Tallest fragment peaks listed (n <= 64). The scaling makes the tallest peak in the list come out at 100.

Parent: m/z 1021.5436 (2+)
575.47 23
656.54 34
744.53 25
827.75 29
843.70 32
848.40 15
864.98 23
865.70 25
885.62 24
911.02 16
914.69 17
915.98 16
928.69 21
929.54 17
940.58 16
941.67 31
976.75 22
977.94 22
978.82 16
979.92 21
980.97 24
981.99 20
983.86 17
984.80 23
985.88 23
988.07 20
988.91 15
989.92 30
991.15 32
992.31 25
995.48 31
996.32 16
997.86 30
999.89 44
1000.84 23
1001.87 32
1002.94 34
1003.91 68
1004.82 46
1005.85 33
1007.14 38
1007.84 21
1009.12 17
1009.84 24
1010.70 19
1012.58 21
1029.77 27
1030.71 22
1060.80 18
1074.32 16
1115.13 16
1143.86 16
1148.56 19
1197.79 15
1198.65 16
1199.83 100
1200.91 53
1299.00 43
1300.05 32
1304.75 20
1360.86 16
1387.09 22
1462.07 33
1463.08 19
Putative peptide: AGVAAGM(+15.99)AVVGLTTGNPEAALR (prob. 0.90)
Mods: oxidation on M7 | Calculated monoisotopic mass: 2041.0626 Da | Precursor error: +4.9 ppm | Bonds covered: 6 of 21 | Observed mass: 2041.073 Da | Order not shown by the fragments: A1-V9, G11-L12, G15-N16, P17-R22
What each peak is: 656.54 (y6); 827.75 (y8); 928.69 (y9); 1029.77 (y10); 1199.83 (y12); 1299.00 (y13); 744.53 (b9); 843.70 (b10); 1197.79 (b14-H2O); 1030.71 (y10 isotope); 1200.91 (y12 isotope); 1300.05 (y13 isotope)

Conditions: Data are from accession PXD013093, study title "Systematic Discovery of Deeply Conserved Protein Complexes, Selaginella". The sample was prepared from Selaginella moellendorffii. The sample: run type: fraction series; material: green tissue; extract: native protein extract, size exclusion chromatography; fraction: SEC fraction 23. The protease here was trypsin. The data come from Orbitrap Fusion Lumos. Fragment tolerance: 0.5 m/z.